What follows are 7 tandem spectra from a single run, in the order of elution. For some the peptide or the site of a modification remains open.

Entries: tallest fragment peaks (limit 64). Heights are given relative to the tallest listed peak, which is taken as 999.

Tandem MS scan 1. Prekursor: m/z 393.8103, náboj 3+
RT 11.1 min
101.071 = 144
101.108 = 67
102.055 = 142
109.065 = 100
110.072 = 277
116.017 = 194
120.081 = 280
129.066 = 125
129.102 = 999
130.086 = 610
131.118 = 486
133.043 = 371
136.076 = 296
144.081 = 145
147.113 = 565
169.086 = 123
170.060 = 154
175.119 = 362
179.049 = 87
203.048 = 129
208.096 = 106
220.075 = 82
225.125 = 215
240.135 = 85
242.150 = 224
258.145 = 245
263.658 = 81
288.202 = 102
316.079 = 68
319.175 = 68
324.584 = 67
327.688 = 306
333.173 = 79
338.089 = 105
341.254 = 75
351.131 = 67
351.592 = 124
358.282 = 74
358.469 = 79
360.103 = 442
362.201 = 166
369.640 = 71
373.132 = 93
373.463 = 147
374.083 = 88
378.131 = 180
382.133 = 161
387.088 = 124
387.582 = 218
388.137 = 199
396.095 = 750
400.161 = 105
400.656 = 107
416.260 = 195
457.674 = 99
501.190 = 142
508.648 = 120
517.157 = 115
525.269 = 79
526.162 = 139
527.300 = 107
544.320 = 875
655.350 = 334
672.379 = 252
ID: C[Carbamidomethyl]SDSTSDLEK, carrying a calcium ion in place of two protons (+37.947 Da) at an undetermined site (uncertain)
Annotated peaks:
101.071 = 144 "?"
101.108 = 67 "imm K"
102.055 = 142 "imm E"
109.065 = 100 "?"
110.072 = 277 "?"
116.017 = 194 "?"
120.081 = 280 "?"
129.066 = 125 "?"
129.102 = 999 "y1-H2O"
130.086 = 610 "y1-NH3"
131.118 = 486 "?"
133.043 = 371 "a1"
136.076 = 296 "?"
144.081 = 145 "?"
147.113 = 565 "y1"
169.086 = 123 "?"
170.060 = 154 "?"
175.119 = 362 "?"
179.049 = 87 "?"
203.048 = 129 "?"
208.096 = 106 "?"
220.075 = 82 "a2"
225.125 = 215 "?"
240.135 = 85 "?"
242.150 = 224 "?"
258.145 = 245 "y2-H2O"
263.658 = 81 "?"
288.202 = 102 "?"
316.079 = 68 "?"
319.175 = 68 "?"
324.584 = 67 "?"
327.688 = 306 "?"
333.173 = 79 "?"
338.089 = 105 "?"
341.254 = 75 "?"
351.131 = 67 "?"
351.592 = 124 "?"
358.282 = 74 "?"
358.469 = 79 "?"
360.103 = 442 "?"
362.201 = 166 "?"
369.640 = 71 "?"
373.132 = 93 "?"
373.463 = 147 "?"
374.083 = 88 "?"
378.131 = 180 "?"
382.133 = 161 "?"
387.088 = 124 "?"
387.582 = 218 "?"
388.137 = 199 "precursor-NH3+++"
396.095 = 750 "?"
400.161 = 105 "y7-H2O++"
400.656 = 107 "y7-NH3++"
416.260 = 195 "?"
457.674 = 99 "y8-H2O++"
501.190 = 142 "y9-H2O++"
508.648 = 120 "?"
517.157 = 115 "?"
525.269 = 79 "?"
526.162 = 139 "?"
527.300 = 107 "?"
544.320 = 875 "?"
655.350 = 334 "?"
672.379 = 252 "?"

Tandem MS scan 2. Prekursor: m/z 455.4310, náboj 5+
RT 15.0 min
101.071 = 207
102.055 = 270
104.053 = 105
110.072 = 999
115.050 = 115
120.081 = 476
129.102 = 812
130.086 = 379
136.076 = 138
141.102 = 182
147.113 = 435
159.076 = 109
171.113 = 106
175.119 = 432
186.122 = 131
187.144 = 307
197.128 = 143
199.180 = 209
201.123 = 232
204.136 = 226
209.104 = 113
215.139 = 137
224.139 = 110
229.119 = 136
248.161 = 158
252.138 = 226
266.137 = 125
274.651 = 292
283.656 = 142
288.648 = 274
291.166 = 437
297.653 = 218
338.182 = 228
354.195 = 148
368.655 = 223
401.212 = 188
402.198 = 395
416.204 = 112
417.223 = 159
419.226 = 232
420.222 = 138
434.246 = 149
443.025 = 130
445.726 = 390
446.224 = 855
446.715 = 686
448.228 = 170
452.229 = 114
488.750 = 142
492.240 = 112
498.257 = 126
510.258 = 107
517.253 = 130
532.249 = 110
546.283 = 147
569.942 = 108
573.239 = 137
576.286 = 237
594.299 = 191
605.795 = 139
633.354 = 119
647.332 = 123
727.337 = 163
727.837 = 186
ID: EK[Carbamidomethyl]AAHLLGGETDHSHTLQSGK (outside chance); alternatively EKAAH[Carbamidomethyl]LLGGETDHSHTLQSGK (outside chance)
Too few site-determining ions to place the modification firmly.
Annotated peaks (first sequence):
101.071 = 207 "imm Q"
102.055 = 270 "a1"
104.053 = 105 "?"
110.072 = 999 "imm H"
115.050 = 115 "?"
120.081 = 476 "?"
129.102 = 812 "y1-H2O"
130.086 = 379 "y1-NH3"
136.076 = 138 "?"
141.102 = 182 "?"
147.113 = 435 "y1"
159.076 = 109 "?"
171.113 = 106 "?"
175.119 = 432 "?"
186.122 = 131 "y2-H2O"
187.144 = 307 "?"
197.128 = 143 "?"
199.180 = 209 "?"
201.123 = 232 "?"
204.136 = 226 "y2"
209.104 = 113 "?"
215.139 = 137 "?"
224.139 = 110 "?"
229.119 = 136 "?"
248.161 = 158 "?"
252.138 = 226 "?"
266.137 = 125 "?"
274.651 = 292 "?"
283.656 = 142 "?"
288.648 = 274 "b5-H2O++"
291.166 = 437 "y3"
297.653 = 218 "b5++"
338.182 = 228 "?"
354.195 = 148 "b6++"
368.655 = 223 "?"
401.212 = 188 "y4-H2O"
402.198 = 395 "y4-NH3"
416.204 = 112 "?"
417.223 = 159 "?"
419.226 = 232 "y4"
420.222 = 138 "y8-H2O++"
434.246 = 149 "?"
443.025 = 130 "?"
445.726 = 390 "?"
446.224 = 855 "?"
446.715 = 686 "?"
448.228 = 170 "?"
452.229 = 114 "?"
488.750 = 142 "y9-H2O++"
492.240 = 112 "?"
498.257 = 126 "?"
510.258 = 107 "?"
517.253 = 130 "?"
532.249 = 110 "?"
546.283 = 147 "?"
569.942 = 108 "?"
573.239 = 137 "?"
576.286 = 237 "b5-H2O"
594.299 = 191 "b5"
605.795 = 139 "y11++"
633.354 = 119 "y6"
647.332 = 123 "?"
727.337 = 163 "y14++"
727.837 = 186 "y14++ iso1"

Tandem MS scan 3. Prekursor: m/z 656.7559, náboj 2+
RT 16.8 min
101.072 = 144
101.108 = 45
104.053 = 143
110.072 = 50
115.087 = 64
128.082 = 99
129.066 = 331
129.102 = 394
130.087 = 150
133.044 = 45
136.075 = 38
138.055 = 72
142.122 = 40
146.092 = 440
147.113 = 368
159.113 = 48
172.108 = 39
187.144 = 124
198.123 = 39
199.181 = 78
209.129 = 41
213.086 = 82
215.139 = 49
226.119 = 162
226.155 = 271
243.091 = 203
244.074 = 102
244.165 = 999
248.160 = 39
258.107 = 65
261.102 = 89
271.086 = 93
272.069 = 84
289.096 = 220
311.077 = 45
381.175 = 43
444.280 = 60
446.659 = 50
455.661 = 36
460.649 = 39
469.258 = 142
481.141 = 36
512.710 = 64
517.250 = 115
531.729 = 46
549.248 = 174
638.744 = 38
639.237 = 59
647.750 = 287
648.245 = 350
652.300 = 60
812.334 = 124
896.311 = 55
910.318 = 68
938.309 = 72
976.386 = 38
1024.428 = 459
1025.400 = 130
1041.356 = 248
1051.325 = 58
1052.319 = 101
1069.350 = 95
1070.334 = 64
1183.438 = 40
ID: no peptide assigned

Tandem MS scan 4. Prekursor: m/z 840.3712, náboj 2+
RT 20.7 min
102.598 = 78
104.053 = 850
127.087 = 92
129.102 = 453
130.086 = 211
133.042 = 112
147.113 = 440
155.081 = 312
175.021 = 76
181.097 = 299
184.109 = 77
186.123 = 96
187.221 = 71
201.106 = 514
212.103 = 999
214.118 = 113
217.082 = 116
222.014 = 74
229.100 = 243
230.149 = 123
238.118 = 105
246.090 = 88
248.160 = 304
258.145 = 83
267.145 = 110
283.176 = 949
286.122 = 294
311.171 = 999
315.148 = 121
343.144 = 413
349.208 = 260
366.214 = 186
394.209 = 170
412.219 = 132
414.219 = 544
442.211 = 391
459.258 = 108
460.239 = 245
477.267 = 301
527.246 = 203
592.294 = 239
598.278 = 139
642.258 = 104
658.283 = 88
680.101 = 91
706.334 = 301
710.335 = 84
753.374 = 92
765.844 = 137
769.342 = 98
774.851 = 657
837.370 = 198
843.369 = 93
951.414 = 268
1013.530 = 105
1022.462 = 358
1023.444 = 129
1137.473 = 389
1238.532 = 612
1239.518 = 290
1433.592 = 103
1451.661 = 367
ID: MPGGVTDANMNDQTTK (secure)
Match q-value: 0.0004
Order not fixed by the main ion series: none
Annotated peaks:
102.598 = 78 "?"
104.053 = 850 "imm M"
127.087 = 92 "internal PG-CO"
129.102 = 453 "y1-H2O"
130.086 = 211 "y1-NH3"
133.042 = 112 "?"
147.113 = 440 "y1"
155.081 = 312 "internal PG"
175.021 = 76 "?"
181.097 = 299 "?"
184.109 = 77 "?"
186.123 = 96 "?"
187.221 = 71 "?"
201.106 = 514 "a2"
212.103 = 999 "internal PGG"
214.118 = 113 "internal GGV"
217.082 = 116 "internal TD"
222.014 = 74 "?"
229.100 = 243 "b2"
230.149 = 123 "y2-H2O"
238.118 = 105 "?"
246.090 = 88 "internal NM"
248.160 = 304 "y2"
258.145 = 83 "internal GVT"
267.145 = 110 "?"
283.176 = 949 "?"
286.122 = 294 "b3"
311.171 = 999 "internal PGGV"
315.148 = 121 "a4"
343.144 = 413 "b4"
349.208 = 260 "y3"
366.214 = 186 "?"
394.209 = 170 "?"
412.219 = 132 "internal PGGVT"
414.219 = 544 "a5"
442.211 = 391 "b5"
459.258 = 108 "y4-H2O"
460.239 = 245 "y4-NH3"
477.267 = 301 "y4"
527.246 = 203 "internal PGGVTD"
592.294 = 239 "y5"
598.278 = 139 "?"
642.258 = 104 "?"
658.283 = 88 "b7"
680.101 = 91 "?"
706.334 = 301 "y6"
710.335 = 84 "?"
753.374 = 92 "?"
765.844 = 137 "y15-H2O++"
769.342 = 98 "?"
774.851 = 657 "y15++"
837.370 = 198 "y7"
843.369 = 93 "b9"
951.414 = 268 "y8"
1013.530 = 105 "?"
1022.462 = 358 "y9"
1023.444 = 129 "?"
1137.473 = 389 "y10"
1238.532 = 612 "y11"
1239.518 = 290 "?"
1433.592 = 103 "?"
1451.661 = 367 "?"

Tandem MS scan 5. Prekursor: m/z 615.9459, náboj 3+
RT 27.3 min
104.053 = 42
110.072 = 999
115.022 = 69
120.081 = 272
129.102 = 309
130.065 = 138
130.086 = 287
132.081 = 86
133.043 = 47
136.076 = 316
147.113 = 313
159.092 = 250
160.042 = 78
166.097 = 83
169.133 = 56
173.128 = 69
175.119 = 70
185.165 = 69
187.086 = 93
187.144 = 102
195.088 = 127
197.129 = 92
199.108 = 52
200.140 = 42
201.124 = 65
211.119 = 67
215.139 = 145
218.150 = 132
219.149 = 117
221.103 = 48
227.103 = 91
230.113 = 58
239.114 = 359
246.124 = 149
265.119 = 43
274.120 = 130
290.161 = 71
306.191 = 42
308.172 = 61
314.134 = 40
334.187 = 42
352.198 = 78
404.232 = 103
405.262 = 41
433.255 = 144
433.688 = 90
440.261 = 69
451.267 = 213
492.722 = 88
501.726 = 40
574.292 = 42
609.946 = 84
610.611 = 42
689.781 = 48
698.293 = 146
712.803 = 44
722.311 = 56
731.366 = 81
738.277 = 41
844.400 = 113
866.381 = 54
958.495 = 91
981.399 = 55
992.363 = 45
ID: HTIVPESTDGNGPDWAK, carrying a sodium ion in place of a proton (+21.982 Da) at an undetermined site (probable)
Annotated peaks:
104.053 = 42 "?"
110.072 = 999 "imm H"
115.022 = 69 "?"
120.081 = 272 "?"
129.102 = 309 "y1-H2O"
130.065 = 138 "?"
130.086 = 287 "y1-NH3"
132.081 = 86 "?"
133.043 = 47 "?"
136.076 = 316 "?"
147.113 = 313 "y1"
159.092 = 250 "imm W"
160.042 = 78 "?"
166.097 = 83 "?"
169.133 = 56 "internal VP-CO"
173.128 = 69 "?"
175.119 = 70 "?"
185.165 = 69 "?"
187.086 = 93 "?"
187.144 = 102 "internal TI-CO"
195.088 = 127 "?"
197.129 = 92 "internal VP"
199.108 = 52 "internal PE-CO"
200.140 = 42 "y2-H2O"
201.124 = 65 "y2-NH3"
211.119 = 67 "a2"
215.139 = 145 "internal TI"
218.150 = 132 "y2"
219.149 = 117 "?"
221.103 = 48 "b2-H2O"
227.103 = 91 "internal PE"
230.113 = 58 "?"
239.114 = 359 "b2"
246.124 = 149 "?"
265.119 = 43 "?"
274.120 = 130 "?"
290.161 = 71 "?"
306.191 = 42 "?"
308.172 = 61 "?"
314.134 = 40 "internal PES"
334.187 = 42 "b3-H2O"
352.198 = 78 "b3"
404.232 = 103 "y3"
405.262 = 41 "?"
433.255 = 144 "b4-H2O"
433.688 = 90 "y8++"
440.261 = 69 "?"
451.267 = 213 "b4"
492.722 = 88 "?"
501.726 = 40 "?"
574.292 = 42 "?"
609.946 = 84 "precursor-H2O+++"
610.611 = 42 "?"
689.781 = 48 "y13-NH3++"
698.293 = 146 "y13++"
712.803 = 44 "b14-H2O++"
722.311 = 56 "?"
731.366 = 81 "?"
738.277 = 41 "?"
844.400 = 113 "?"
866.381 = 54 "y8"
958.495 = 91 "?"
981.399 = 55 "y9"
992.363 = 45 "?"

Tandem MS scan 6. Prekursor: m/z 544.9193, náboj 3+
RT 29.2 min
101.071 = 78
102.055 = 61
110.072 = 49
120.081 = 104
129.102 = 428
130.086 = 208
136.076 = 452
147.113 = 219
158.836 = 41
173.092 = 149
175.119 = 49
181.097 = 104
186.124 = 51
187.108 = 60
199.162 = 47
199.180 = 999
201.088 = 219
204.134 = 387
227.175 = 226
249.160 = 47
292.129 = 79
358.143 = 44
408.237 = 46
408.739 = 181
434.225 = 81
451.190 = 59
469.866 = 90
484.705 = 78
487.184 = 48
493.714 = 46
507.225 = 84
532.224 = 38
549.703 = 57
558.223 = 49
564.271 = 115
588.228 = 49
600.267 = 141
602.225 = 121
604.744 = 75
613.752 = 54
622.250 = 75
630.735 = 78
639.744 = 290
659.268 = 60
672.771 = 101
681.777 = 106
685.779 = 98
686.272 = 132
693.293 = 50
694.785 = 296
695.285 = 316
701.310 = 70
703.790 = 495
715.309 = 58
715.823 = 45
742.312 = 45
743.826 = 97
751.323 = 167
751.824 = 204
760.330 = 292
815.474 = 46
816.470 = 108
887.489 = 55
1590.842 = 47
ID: LLYQESALQDTEGK with a calcium ion in place of two protons (+37.947 Da) (unlocalised) (probable)
Annotated peaks:
101.071 = 78 "imm Q"
102.055 = 61 "imm E"
110.072 = 49 "?"
120.081 = 104 "?"
129.102 = 428 "y1-H2O"
130.086 = 208 "y1-NH3"
136.076 = 452 "imm Y"
147.113 = 219 "y1"
158.836 = 41 "?"
173.092 = 149 "?"
175.119 = 49 "?"
181.097 = 104 "?"
186.124 = 51 "y2-H2O"
187.108 = 60 "y2-NH3"
199.162 = 47 "?"
199.180 = 999 "a2"
201.088 = 219 "?"
204.134 = 387 "y2"
227.175 = 226 "b2"
249.160 = 47 "?"
292.129 = 79 "internal YQ"
358.143 = 44 "?"
408.237 = 46 "?"
408.739 = 181 "?"
434.225 = 81 "y4"
451.190 = 59 "?"
469.866 = 90 "?"
484.705 = 78 "y9-H2O++"
487.184 = 48 "?"
493.714 = 46 "y9++"
507.225 = 84 "y13+++"
532.224 = 38 "?"
549.703 = 57 "?"
558.223 = 49 "y10++"
564.271 = 115 "?"
588.228 = 49 "?"
600.267 = 141 "?"
602.225 = 121 "?"
604.744 = 75 "?"
613.752 = 54 "y11-NH3++"
622.250 = 75 "y11++"
630.735 = 78 "?"
639.744 = 290 "?"
659.268 = 60 "?"
672.771 = 101 "?"
681.777 = 106 "?"
685.779 = 98 "?"
686.272 = 132 "?"
693.293 = 50 "?"
694.785 = 296 "y12-H2O++"
695.285 = 316 "y12-NH3++"
701.310 = 70 "?"
703.790 = 495 "y12++"
715.309 = 58 "?"
715.823 = 45 "?"
742.312 = 45 "?"
743.826 = 97 "?"
751.323 = 167 "y13-H2O++"
751.824 = 204 "y13-NH3++"
760.330 = 292 "y13++"
815.474 = 46 "?"
816.470 = 108 "?"
887.489 = 55 "?"
1590.842 = 47 "?"

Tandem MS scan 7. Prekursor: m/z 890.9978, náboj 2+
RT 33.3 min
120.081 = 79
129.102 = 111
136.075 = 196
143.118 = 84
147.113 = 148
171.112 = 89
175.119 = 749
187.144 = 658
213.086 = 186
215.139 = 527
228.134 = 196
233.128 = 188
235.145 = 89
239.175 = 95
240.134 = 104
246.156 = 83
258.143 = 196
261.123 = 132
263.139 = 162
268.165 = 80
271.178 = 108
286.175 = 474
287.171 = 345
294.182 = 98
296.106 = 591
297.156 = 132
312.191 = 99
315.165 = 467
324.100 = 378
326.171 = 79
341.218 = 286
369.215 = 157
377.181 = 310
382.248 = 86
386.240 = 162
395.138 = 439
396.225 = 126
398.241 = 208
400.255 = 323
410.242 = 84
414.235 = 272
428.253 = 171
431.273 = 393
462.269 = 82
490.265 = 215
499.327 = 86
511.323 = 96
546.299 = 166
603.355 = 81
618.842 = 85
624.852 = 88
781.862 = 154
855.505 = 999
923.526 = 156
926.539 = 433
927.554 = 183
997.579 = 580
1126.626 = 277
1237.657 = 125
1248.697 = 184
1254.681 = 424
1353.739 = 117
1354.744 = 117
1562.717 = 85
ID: IGSGLVQEAAPLVDK[Carbamidomethyl]AR (favoured)
Annotated peaks:
120.081 = 79 "?"
129.102 = 111 "?"
136.075 = 196 "?"
143.118 = 84 "a2"
147.113 = 148 "?"
171.112 = 89 "b2"
175.119 = 749 "y1"
187.144 = 658 "?"
213.086 = 186 "?"
215.139 = 527 "?"
228.134 = 196 "?"
233.128 = 188 "?"
235.145 = 89 "?"
239.175 = 95 "?"
240.134 = 104 "b3-H2O"
246.156 = 83 "y2"
258.143 = 196 "b3"
261.123 = 132 "?"
263.139 = 162 "?"
268.165 = 80 "?"
271.178 = 108 "?"
286.175 = 474 "?"
287.171 = 345 "a4"
294.182 = 98 "?"
296.106 = 591 "?"
297.156 = 132 "b4-H2O"
312.191 = 99 "?"
315.165 = 467 "b4"
324.100 = 378 "?"
326.171 = 79 "?"
341.218 = 286 "internal LVQ"
369.215 = 157 "?"
377.181 = 310 "?"
382.248 = 86 "?"
386.240 = 162 "?"
395.138 = 439 "?"
396.225 = 126 "?"
398.241 = 208 "internal GLVQ"
400.255 = 323 "a5"
410.242 = 84 "b5-H2O"
414.235 = 272 "?"
428.253 = 171 "b5"
431.273 = 393 "y3"
462.269 = 82 "?"
490.265 = 215 "?"
499.327 = 86 "?"
511.323 = 96 "?"
546.299 = 166 "y4"
603.355 = 81 "?"
618.842 = 85 "y11-H2O++"
624.852 = 88 "?"
781.862 = 154 "?"
855.505 = 999 "y7"
923.526 = 156 "?"
926.539 = 433 "y8"
927.554 = 183 "?"
997.579 = 580 "y9"
1126.626 = 277 "y10"
1237.657 = 125 "y11-NH3"
1248.697 = 184 "?"
1254.681 = 424 "y11"
1353.739 = 117 "y12"
1354.744 = 117 "y12 iso1"
1562.717 = 85 "?"

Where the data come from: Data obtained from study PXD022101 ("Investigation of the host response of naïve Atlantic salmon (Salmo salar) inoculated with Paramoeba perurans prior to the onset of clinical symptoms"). The analysed material came from Salmo salar. Experimental condition: material: blood serum. Digestion of the proteins employed trypsin. Acquired on Q Exactive with HCD.